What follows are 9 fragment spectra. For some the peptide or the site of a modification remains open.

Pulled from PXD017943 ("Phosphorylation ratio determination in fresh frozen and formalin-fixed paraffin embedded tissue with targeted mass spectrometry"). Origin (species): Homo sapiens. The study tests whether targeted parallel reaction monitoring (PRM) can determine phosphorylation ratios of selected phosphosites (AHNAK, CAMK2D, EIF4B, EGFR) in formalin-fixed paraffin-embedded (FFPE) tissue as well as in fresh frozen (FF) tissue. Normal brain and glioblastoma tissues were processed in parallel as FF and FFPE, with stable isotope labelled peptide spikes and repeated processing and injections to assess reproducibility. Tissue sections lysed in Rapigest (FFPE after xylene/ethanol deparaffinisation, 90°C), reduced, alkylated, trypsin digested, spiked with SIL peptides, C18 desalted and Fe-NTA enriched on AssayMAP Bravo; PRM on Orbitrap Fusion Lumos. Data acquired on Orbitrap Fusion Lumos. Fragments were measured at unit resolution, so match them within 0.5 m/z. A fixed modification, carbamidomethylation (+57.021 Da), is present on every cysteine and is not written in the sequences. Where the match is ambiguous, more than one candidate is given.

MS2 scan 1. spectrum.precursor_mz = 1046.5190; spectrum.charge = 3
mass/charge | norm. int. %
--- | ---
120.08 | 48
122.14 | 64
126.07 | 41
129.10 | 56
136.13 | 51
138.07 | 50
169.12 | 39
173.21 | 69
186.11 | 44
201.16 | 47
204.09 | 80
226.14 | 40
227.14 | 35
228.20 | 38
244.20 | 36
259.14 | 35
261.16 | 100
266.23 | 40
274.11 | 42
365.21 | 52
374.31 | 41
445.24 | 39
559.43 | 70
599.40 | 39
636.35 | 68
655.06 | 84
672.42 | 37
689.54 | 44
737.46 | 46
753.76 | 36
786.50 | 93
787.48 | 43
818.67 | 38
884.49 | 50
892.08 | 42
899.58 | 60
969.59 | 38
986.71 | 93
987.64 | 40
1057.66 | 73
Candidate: unassigned

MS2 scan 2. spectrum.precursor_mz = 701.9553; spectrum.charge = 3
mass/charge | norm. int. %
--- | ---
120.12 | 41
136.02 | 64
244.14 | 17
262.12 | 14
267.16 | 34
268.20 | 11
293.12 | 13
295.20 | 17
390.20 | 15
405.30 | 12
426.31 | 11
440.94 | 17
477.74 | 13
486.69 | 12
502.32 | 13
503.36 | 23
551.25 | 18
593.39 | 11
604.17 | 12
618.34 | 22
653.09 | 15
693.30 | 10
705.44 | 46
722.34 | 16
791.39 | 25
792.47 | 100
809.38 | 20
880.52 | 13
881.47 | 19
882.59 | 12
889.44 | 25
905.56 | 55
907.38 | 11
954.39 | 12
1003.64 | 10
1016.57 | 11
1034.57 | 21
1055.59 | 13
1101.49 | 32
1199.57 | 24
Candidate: S[Phospho]RSLS[Phospho]ESYELSSDLQDK - possible, 40%; alternatively SRS[Phospho]LS[Phospho]ESYELSSDLQDK - unlikely, 35%; alternatively S[Phospho]RS[Phospho]LSESYELSSDLQDK - unlikely, 20%
Too few site-determining ions to place the modification firmly.
Species: Homo sapiens
Fragment assignments (top candidate):
792.47 y7
136.02 imm(Y)
905.56 y8
705.44 y6
1101.49 b9-98
889.44 b7-18
1199.57 b9
503.36 y4
618.34 y5
1034.57 y9
809.38 b7-98
551.25 b9-98(2+)
244.14 y2-18
722.34 b6-98
390.20 y3
262.12 y2
486.69 b8-98(2+)
405.30 b7-98(2+)
1016.57 y9-18
907.38 b7
593.39 b5-98
426.31 b4-98

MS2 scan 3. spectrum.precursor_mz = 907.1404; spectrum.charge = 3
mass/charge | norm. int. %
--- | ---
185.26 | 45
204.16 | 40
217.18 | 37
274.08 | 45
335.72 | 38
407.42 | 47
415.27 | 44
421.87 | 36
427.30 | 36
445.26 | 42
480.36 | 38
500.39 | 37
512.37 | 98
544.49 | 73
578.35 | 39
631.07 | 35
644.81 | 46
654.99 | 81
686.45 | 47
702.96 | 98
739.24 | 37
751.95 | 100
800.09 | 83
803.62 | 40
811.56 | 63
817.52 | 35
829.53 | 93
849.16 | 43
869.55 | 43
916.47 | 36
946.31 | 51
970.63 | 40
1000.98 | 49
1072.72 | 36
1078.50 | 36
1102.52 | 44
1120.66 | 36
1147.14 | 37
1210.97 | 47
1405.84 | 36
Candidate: not identified

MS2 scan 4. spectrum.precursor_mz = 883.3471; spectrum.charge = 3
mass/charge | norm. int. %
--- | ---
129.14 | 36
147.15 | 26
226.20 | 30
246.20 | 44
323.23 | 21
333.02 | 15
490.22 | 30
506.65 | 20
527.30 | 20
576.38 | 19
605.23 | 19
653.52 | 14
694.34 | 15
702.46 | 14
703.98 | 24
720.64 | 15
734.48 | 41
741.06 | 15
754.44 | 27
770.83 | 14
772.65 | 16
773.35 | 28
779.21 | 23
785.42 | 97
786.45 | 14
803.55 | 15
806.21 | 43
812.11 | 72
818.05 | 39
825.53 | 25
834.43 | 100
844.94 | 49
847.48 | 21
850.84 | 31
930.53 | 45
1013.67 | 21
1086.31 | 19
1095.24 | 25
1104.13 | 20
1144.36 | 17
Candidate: KPDGVKES[Phospho]TES[Phospho]S[Phospho]NTTIEDEDVK - unlikely, 25%; alternatively KPDGVKEST[Phospho]ES[Phospho]S[Phospho]NTTIEDEDVK - unlikely, 10%; alternatively KPDGVKES[Phospho]TES[Phospho]SNT[Phospho]TIEDEDVK - unlikely, 10%; alternatively KPDGVKES[Phospho]TESS[Phospho]NT[Phospho]TIEDEDVK - unlikely, 5%
Too few site-determining ions to place the modification firmly.
Fragment assignments (top candidate):
246.20 y2
734.48 y6
129.14 y1-18
226.20 b2
490.22 y4
754.44 b7
147.15 y1
847.48 y7
323.23 b3-18
527.30 b10-98(2+)
605.23 y5
576.38 b10(2+)
1144.36 b19(2+)
720.64 b18(3+)
694.34 b12-98(2+)

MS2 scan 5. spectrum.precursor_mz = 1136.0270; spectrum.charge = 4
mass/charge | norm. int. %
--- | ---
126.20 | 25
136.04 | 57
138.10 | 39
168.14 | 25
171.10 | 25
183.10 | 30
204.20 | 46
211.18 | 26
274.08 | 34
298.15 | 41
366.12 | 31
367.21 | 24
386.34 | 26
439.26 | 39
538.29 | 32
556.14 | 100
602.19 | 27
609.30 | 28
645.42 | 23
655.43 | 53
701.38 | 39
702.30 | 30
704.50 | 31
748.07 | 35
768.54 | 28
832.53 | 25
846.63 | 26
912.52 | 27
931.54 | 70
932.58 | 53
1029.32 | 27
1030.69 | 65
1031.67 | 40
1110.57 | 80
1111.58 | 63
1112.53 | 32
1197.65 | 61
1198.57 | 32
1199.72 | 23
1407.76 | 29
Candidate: unknown

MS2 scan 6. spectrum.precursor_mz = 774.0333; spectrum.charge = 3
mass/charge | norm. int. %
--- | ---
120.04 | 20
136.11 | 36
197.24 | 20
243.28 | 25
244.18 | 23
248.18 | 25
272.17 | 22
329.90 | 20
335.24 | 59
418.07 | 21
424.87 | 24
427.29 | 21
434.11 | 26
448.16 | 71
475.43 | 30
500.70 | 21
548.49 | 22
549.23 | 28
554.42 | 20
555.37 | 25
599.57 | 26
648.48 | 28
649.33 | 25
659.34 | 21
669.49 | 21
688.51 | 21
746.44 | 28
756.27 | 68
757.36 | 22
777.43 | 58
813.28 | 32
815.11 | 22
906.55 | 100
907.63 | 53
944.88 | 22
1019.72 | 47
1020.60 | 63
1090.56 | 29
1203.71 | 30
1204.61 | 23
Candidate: unassigned

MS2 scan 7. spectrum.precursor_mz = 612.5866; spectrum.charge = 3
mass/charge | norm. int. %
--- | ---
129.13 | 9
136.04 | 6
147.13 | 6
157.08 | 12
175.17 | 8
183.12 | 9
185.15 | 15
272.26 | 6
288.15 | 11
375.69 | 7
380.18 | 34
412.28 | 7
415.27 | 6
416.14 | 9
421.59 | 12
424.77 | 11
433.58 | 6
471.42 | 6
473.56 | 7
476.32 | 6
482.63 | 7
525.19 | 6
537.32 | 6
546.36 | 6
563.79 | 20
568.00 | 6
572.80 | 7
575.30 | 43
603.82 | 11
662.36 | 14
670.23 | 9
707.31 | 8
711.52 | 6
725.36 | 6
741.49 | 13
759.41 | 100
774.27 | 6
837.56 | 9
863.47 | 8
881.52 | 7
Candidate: unidentified

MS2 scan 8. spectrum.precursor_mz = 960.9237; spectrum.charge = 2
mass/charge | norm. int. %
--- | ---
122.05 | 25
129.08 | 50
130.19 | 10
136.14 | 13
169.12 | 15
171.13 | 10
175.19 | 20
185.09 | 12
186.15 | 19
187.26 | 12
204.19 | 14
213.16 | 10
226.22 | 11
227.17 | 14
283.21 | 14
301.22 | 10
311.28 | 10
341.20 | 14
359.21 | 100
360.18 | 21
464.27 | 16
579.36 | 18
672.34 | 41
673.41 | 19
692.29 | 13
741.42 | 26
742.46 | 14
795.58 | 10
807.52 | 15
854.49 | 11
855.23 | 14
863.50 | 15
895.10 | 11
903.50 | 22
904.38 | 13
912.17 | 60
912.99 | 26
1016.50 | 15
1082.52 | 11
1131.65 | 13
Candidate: DGKYDLDFKS[Phospho]PTDPSR - confident, 98%
Formula: C80H122N21O32P
Monoisotopic mass: 1919.8302 Da
Intensity explained: 62%
Cleavages seen: 10 of 15
Species: Homo sapiens
Fragment assignments:
359.21 y3
912.17 parent-98(2+)
672.34 y6
741.42 y7-98
903.50 y15(2+)
360.18 y3 isotope
175.19 y1
673.41 y6 isotope
579.36 b5
464.27 b4
807.52 b7
1016.50 y9-98
283.21 b3-18
341.20 y3-18
742.46 y7-98 isotope
136.14 imm(Y)
692.29 b6
1131.65 y10-98
1082.52 b9
854.49 y15-98(2+)
301.22 b3

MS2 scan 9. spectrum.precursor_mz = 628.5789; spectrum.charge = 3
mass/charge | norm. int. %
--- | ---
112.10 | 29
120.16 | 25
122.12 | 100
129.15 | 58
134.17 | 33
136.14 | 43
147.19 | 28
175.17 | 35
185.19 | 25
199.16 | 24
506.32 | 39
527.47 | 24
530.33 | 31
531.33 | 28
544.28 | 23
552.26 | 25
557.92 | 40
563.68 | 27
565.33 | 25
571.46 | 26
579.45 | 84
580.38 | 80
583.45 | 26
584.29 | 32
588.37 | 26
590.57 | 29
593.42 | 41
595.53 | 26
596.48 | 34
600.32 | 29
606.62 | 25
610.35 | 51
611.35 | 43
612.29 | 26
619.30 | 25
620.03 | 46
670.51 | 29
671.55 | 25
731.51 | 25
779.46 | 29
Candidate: T[Phospho]HSTSSSLGS[Phospho]GESPFSR - unlikely, 15%; alternatively THSTSSS[Phospho]LGS[Phospho]GESPFSR - unlikely, 10%; alternatively THS[Phospho]TSSSLGS[Phospho]GESPFSR - unlikely, 10%; alternatively THSTS[Phospho]SSLGS[Phospho]GESPFSR - unlikely, 10%
Too few site-determining ions to place the modification firmly.
Fragment assignments (top candidate):
593.42 y5
506.32 y4
175.17 y1
779.46 y7
583.45 b6-98
120.16 imm(F)
544.28 b10-18(2+)